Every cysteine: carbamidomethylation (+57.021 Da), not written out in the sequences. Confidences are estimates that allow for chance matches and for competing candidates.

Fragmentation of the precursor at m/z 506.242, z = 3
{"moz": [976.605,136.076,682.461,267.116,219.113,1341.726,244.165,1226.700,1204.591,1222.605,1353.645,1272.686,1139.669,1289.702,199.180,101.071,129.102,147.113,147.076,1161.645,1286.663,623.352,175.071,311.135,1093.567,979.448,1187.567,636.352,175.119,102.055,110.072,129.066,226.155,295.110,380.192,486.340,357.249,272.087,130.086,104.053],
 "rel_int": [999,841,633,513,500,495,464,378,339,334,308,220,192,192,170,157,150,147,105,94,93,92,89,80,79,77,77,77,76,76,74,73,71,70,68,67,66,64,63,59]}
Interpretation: YMEENNLEHIPK
How sure: 0.99
Close rivals: nothing close
Modified residues: none
Chemical formula: C66H101N17O22S
Protein match: Oxysterol-binding protein-related protein 6 (OSBPL6, Q9BZF3)
Residues: 885-896
Taxon: Homo sapiens
Neutral mass: 1515.704 Da
Marked peaks:
y1	147.113
y2	244.165
y3	357.249
y5	623.352
y9	1093.567
y10	1222.605
y11	1353.645
b2	295.110
y1-H2O	129.102
y1-NH3	130.086
y2-H2O	226.155
y10-H2O	1204.591
a2	267.116
int LEH	380.192
imm E	102.055
imm M	104.053
imm H	110.072
imm Y	136.076

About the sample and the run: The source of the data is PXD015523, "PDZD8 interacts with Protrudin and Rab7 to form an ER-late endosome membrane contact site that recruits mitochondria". The sample material stems from Homo sapiens. Experimental condition: strain: HCT116; material: cells; treatment: DSP crosslinking; extract: immunoprecipitation, on-bead tryptic digest. Protease used: trypsin. Spectrometer: Q Exactive Plus. Multiply charged fragments may be listed at their singly charged m/z, since the data were charge-deconvoluted.